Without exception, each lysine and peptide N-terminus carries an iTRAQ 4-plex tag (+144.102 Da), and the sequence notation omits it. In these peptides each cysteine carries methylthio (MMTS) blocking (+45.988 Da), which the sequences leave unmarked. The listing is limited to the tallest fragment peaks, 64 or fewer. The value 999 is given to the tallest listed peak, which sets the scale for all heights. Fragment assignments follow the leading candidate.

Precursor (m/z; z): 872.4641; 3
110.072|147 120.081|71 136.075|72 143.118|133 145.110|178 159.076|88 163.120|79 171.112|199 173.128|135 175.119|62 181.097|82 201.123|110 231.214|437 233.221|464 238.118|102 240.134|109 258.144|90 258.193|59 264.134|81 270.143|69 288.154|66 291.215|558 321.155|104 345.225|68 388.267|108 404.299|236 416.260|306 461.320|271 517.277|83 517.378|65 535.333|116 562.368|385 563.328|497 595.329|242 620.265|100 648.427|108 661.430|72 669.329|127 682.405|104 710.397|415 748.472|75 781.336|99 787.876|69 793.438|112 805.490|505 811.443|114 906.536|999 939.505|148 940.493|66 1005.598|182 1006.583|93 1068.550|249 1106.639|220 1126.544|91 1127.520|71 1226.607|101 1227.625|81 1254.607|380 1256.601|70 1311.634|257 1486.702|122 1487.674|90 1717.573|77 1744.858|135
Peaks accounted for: y1 at 291.22, y2 at 404.30, y3 at 461.32, y4 at 562.37, y5 at 661.43, y6 at 748.47, y7 at 805.49, y8 at 906.54, y9 at 1005.60, y10 at 1106.64, b3 at 416.26, b4 at 563.33, b5 at 710.40, b6 at 811.44, b7 at 939.51, b8 at 1068.55, b10 at 1254.61, b11 at 1311.63, b6-H2O at 793.44, a3 at 388.27, a4 at 535.33, a5 at 682.41, int GL-CO at 143.12, int TG at 159.08, int GL at 171.11, int TV-CO at 173.13, int TV at 201.12, int VTG-H2O at 240.13, int VTG at 258.14, int SVT-H2O at 270.14, int SVT at 288.15, Imm-F at 120.08, tag ion at 145.11
Peptide call: GTIFFTQEGEGPTTVTGSVTGLK
Confidence: 99%
Elemental formula: C111[13C]6H187N27[15N]2O38; Monoisotopic mass: 2614.3734 Da; Mass error: -1.1 ppm; Matched intensity: 67%; Measured neutral mass: 2614.370 Da

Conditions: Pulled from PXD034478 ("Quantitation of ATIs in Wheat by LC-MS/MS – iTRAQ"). The study covers Triticum aestivum and Triticum turgidum subsp. durum. The sample: material: wholemeal flour (grain); extract: total extractable protein (50% 1-propanol, Tris-HCl, DTT), tryptic peptides; itraq mix: control cultivar (114, 116) and ATI-silenced line (115, 117). Protein cleavage by trypsin. The data come from Q Exactive HF.